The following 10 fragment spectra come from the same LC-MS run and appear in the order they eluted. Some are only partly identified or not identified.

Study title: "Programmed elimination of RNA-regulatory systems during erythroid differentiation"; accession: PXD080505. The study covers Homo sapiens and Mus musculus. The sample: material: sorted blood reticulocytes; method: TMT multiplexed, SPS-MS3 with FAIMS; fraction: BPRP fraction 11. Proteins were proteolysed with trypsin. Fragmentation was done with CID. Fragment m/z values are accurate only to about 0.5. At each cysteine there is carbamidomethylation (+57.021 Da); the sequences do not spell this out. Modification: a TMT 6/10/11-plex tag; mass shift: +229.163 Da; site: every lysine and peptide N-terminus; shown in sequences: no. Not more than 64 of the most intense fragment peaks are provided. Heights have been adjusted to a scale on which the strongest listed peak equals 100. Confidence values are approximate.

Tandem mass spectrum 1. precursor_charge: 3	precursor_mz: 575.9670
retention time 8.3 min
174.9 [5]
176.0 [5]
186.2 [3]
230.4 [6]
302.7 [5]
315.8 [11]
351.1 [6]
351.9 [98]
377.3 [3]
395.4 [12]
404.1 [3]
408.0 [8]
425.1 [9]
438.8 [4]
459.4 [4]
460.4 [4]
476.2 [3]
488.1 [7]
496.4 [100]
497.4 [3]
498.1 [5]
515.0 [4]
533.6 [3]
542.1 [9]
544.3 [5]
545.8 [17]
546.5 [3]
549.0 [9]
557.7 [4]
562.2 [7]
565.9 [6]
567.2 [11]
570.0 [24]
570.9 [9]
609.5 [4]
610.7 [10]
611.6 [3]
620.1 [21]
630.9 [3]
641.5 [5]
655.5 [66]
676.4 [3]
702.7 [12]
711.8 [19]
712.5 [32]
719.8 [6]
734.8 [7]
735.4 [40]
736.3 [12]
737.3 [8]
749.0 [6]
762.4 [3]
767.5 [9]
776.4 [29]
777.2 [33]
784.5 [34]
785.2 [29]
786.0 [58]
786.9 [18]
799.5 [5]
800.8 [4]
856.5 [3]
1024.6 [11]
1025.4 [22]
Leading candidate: KDSSDSCAIER
Confidence: 95%
Protein: TGF-beta-activated kinase 1 and MAP3K7-binding protein 3 (Tab3, Q571K4)
Marked peaks:
174.9 [5] unknown
176.0 [5] unknown
186.2 [3] unknown
230.4 [6] unknown
302.7 [5] unknown
315.8 [11] y5-H2O^2
351.1 [6] unknown
351.9 [98] b2^2
377.3 [3] unknown
395.4 [12] b3^2
404.1 [3] unknown
408.0 [8] unknown
425.1 [9] unknown
438.8 [4] unknown
459.4 [4] unknown
460.4 [4] unknown
476.2 [3] unknown
488.1 [7] unknown
496.4 [100] b5^2
497.4 [3] unknown
498.1 [5] unknown
515.0 [4] unknown
533.6 [3] unknown
542.1 [9] unknown
544.3 [5] unknown
545.8 [17] unknown
546.5 [3] unknown
549.0 [9] unknown
557.7 [4] unknown
562.2 [7] unknown
565.9 [6] unknown
567.2 [11] unknown
570.0 [24] unknown
570.9 [9] unknown
609.5 [4] unknown
610.7 [10] unknown
611.6 [3] unknown
620.1 [21] b7^2
630.9 [3] unknown
641.5 [5] unknown
655.5 [66] b8^2
676.4 [3] unknown
702.7 [12] b2
711.8 [19] b9^2
712.5 [32] unknown
719.8 [6] unknown
734.8 [7] unknown
735.4 [40] y6
736.3 [12] y6 M+1
737.3 [8] unknown
749.0 [6] unknown
762.4 [3] unknown
767.5 [9] b10-H2O^2
776.4 [29] b10^2
777.2 [33] unknown
784.5 [34] unknown
785.2 [29] unknown
786.0 [58] unknown
786.9 [18] unknown
799.5 [5] unknown
800.8 [4] unknown
856.5 [3] unknown
1024.6 [11] y9
1025.4 [22] unknown

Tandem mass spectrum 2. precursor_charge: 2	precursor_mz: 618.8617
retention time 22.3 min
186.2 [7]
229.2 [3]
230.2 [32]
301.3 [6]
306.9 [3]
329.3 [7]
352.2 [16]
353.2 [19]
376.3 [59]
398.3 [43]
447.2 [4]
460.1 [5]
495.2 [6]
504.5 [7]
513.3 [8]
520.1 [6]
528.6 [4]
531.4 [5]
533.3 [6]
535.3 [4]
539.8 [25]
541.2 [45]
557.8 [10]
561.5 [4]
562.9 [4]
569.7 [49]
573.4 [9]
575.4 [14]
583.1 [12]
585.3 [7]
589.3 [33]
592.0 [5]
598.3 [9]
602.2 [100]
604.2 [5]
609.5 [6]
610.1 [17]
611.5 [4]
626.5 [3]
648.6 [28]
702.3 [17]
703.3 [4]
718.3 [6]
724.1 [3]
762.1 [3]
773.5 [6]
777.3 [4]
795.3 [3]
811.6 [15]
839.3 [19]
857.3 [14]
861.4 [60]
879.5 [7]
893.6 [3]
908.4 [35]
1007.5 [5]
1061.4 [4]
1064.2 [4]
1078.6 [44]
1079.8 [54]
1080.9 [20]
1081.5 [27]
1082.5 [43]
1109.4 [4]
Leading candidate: unidentified

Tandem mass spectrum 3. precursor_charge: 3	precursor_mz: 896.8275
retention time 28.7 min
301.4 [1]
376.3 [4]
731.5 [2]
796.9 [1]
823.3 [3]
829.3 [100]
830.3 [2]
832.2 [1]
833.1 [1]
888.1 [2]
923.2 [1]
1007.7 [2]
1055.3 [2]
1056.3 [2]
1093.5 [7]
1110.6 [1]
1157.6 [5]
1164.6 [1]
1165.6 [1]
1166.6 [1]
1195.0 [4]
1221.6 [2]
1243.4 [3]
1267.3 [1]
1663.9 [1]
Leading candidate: none found

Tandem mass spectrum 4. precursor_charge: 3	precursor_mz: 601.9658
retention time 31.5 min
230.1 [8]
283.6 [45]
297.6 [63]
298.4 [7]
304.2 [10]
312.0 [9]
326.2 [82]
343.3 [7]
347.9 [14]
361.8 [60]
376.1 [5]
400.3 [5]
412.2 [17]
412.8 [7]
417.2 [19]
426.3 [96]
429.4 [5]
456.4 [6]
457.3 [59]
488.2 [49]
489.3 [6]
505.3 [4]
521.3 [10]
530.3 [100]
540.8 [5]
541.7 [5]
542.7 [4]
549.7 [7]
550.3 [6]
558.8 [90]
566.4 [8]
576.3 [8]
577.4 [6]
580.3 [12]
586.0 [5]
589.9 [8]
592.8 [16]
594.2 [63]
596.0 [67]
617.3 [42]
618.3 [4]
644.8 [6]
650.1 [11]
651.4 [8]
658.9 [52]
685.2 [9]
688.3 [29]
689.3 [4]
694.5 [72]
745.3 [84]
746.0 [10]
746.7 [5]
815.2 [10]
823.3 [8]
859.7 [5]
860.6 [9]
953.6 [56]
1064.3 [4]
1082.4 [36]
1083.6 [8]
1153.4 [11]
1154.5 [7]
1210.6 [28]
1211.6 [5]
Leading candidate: unidentified

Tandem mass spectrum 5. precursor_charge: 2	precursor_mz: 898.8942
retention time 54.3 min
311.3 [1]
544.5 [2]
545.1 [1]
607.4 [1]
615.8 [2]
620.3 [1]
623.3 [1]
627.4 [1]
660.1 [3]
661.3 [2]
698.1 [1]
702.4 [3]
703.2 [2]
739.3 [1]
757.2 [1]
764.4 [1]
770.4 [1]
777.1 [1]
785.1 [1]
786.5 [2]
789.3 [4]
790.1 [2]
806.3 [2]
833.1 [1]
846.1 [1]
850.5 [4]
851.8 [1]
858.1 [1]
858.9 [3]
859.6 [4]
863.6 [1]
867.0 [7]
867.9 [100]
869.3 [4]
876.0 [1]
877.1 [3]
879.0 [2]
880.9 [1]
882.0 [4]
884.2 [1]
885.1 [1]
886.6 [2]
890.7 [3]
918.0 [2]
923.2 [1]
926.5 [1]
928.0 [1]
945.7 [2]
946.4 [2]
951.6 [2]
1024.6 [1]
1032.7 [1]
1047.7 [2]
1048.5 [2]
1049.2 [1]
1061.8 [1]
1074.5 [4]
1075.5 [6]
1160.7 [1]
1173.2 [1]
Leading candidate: no confident match

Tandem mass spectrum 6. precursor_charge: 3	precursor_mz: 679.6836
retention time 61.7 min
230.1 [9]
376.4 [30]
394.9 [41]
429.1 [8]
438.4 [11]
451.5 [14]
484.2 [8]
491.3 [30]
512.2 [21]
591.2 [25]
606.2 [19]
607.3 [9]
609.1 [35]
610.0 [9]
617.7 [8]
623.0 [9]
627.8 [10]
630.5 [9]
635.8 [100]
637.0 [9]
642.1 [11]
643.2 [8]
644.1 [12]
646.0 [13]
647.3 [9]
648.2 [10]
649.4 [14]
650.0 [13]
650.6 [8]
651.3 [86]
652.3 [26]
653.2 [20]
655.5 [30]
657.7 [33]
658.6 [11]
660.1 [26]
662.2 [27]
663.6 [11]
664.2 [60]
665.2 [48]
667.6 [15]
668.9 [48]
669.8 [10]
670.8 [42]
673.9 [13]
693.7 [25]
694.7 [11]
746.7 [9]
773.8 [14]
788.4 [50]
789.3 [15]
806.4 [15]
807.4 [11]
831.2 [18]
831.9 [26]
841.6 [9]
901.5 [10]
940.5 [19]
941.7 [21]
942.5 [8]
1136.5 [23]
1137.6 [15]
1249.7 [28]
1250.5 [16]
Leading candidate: no confident match

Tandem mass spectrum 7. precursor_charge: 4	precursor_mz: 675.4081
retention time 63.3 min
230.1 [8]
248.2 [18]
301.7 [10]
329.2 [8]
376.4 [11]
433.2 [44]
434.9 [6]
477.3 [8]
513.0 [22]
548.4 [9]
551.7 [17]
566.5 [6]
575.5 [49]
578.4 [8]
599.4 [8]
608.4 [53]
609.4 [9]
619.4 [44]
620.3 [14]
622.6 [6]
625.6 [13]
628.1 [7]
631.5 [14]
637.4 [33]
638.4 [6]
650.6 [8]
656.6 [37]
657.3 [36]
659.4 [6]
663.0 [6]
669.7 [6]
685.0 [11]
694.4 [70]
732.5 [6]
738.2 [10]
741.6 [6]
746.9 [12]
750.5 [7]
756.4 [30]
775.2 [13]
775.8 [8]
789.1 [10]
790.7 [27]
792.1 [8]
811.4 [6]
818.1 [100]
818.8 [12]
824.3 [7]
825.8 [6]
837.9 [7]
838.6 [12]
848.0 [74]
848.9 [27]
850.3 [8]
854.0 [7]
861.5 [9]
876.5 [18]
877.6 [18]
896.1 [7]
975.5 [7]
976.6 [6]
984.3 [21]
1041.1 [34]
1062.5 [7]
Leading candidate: unassigned

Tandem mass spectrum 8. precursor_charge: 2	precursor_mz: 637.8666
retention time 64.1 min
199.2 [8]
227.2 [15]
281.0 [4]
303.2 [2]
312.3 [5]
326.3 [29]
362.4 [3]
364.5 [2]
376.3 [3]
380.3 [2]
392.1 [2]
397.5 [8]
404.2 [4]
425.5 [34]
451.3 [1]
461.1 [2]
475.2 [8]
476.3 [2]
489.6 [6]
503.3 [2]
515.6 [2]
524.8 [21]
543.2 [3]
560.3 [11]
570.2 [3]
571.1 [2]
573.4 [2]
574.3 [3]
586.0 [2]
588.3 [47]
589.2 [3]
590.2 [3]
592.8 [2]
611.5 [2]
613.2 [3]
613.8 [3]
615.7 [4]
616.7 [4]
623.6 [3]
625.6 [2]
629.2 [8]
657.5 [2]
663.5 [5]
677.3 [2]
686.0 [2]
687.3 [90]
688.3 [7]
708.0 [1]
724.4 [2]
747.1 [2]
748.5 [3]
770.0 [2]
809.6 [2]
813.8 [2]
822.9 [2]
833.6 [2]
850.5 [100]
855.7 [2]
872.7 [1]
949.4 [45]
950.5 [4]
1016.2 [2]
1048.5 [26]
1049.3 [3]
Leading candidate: unassigned

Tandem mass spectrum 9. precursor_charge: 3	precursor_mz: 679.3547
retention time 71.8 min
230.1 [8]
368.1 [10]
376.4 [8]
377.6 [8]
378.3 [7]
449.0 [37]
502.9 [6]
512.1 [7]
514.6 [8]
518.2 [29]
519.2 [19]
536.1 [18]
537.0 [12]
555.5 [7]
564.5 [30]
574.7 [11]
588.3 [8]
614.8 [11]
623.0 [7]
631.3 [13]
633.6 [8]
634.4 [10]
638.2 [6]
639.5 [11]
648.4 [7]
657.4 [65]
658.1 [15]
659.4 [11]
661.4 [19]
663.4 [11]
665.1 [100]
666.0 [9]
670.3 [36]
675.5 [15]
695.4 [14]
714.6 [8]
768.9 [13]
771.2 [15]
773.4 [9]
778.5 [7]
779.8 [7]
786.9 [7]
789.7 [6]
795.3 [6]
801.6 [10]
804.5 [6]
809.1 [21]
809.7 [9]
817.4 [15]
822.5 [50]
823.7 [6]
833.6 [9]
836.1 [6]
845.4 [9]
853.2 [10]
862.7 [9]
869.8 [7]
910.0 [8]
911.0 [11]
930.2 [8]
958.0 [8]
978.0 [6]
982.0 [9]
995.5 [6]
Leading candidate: unidentified

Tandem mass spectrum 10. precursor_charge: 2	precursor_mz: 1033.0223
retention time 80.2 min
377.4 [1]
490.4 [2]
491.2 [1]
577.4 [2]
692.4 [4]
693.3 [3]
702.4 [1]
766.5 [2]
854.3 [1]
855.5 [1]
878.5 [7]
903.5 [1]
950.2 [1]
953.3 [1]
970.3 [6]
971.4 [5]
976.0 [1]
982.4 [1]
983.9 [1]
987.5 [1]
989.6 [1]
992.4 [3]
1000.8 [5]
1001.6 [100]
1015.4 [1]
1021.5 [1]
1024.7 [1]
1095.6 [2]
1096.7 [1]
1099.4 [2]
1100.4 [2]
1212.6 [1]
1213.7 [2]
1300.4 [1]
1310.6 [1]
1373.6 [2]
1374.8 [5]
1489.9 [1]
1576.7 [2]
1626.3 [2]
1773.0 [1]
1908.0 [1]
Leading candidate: FLSDYDELSGWM(+15.99)K
Confidence: 90%
Protein: Spectrin alpha chain, erythrocytic 1 (Spta1, P08032)
Marked peaks:
377.4 [1] unknown
490.4 [2] unknown
491.2 [1] unknown
577.4 [2] unknown
692.4 [4] unknown
693.3 [3] unknown
702.4 [1] unknown
766.5 [2] unknown
854.3 [1] unknown
855.5 [1] unknown
878.5 [7] unknown
903.5 [1] unknown
950.2 [1] unknown
953.3 [1] unknown
970.3 [6] b6
971.4 [5] unknown
976.0 [1] unknown
982.4 [1] unknown
983.9 [1] unknown
987.5 [1] unknown
989.6 [1] unknown
992.4 [3] unknown
1000.8 [5] unknown
1001.6 [100] unknown
1015.4 [1] unknown
1021.5 [1] unknown
1024.7 [1] unknown
1095.6 [2] unknown
1096.7 [1] unknown
1099.4 [2] unknown
1100.4 [2] unknown
1212.6 [1] unknown
1213.7 [2] unknown
1300.4 [1] unknown
1310.6 [1] unknown
1373.6 [2] unknown
1374.8 [5] unknown
1489.9 [1] unknown
1576.7 [2] unknown
1626.3 [2] unknown
1773.0 [1] unknown
1908.0 [1] unknown